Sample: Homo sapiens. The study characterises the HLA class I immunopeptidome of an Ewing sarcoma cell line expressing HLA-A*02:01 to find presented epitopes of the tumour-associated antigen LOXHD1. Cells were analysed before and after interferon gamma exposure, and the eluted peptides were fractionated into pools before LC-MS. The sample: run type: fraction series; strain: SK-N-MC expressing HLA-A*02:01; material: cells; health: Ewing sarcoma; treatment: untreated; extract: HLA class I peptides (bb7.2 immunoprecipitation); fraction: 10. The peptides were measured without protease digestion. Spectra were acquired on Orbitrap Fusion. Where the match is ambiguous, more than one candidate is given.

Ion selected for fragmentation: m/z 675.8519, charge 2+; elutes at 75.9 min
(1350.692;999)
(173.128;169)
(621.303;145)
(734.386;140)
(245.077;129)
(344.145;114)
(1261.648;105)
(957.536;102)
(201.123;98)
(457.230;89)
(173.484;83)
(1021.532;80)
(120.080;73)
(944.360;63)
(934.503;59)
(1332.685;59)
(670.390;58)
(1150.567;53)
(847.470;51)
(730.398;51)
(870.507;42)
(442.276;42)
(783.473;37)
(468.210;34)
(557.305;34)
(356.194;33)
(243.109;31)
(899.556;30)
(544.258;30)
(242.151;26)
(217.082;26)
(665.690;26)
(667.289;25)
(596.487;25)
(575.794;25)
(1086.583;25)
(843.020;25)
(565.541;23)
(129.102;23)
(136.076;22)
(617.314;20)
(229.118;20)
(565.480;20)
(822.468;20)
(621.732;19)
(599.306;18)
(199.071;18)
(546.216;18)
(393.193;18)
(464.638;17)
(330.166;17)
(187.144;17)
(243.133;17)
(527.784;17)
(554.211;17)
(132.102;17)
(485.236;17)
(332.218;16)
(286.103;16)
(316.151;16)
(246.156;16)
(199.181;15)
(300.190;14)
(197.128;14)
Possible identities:
1) SLESSLIDIM[Oxidation]RA | secure
Chemical formula: C56H99N15O21S; Monoisotopic mass: 1349.6861 Da; Precursor error: +2.4 ppm; Matched intensity: 63%; Bond coverage: 9 of 11; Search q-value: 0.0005; Organism: Homo sapiens; Residues whose order the peaks leave open: S1-L2, D8-I9
Peak identities: 173.128 a2 | 201.123 b2 | 246.156 y2 | 330.166 b3 | 393.193 y3 | 442.276 y4-CH4SO | 557.305 y5-CH4SO | 575.794 y10++ | 599.306 b6-H2O | 617.314 b6 | 621.303 y5 | 670.390 y6-CH4SO | 730.398 b7 | 734.386 y6 | 783.473 y7-CH4SO | 847.470 y7 | 870.507 y8-CH4SO | 934.503 y8 | 957.536 y9-CH4SO | 1021.532 y9 | 1086.583 y10-CH4SO | 1261.648 b11 | 1350.692 precursor